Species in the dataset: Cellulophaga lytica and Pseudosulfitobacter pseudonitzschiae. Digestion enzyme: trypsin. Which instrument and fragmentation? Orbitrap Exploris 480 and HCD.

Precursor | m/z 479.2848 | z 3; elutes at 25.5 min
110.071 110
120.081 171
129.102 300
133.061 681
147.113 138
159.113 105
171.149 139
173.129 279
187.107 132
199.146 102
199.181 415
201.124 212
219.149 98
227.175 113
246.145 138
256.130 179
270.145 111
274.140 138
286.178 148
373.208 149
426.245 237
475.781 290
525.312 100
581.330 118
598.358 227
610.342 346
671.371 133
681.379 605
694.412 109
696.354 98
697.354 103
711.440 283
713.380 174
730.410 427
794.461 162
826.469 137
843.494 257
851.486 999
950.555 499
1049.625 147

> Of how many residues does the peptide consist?
Peptide length = 14 residues.

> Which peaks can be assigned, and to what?
imm(H) (110.071); SV-CO internal (159.113); VV-CO internal (171.149); a2 (173.129); SV internal (187.107); VV internal (199.146); b2 (201.124); SSV-H2O internal (256.130); b3-H2O (270.145); SSV internal (274.140); SVV internal (286.178); SSVV internal (373.208); y8^2 (426.245); y9^2 (475.781); y10^2 (525.312); y5 (610.342); y6 (681.379); y7 (794.461); y8 (851.486); y9 (950.555); y10 (1049.625)

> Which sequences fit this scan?
ISSVVVGIAGQHIR
Assignment confidence: confident
Close rivals: none

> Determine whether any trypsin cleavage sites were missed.
None.

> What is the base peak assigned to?
Peak at m/z 851.486, assigned y8: the last 8 residues (GIAGQHIR), charge 1+.

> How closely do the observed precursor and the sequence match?
The error is +1.3 ppm relative to the theoretical m/z of 479.2842.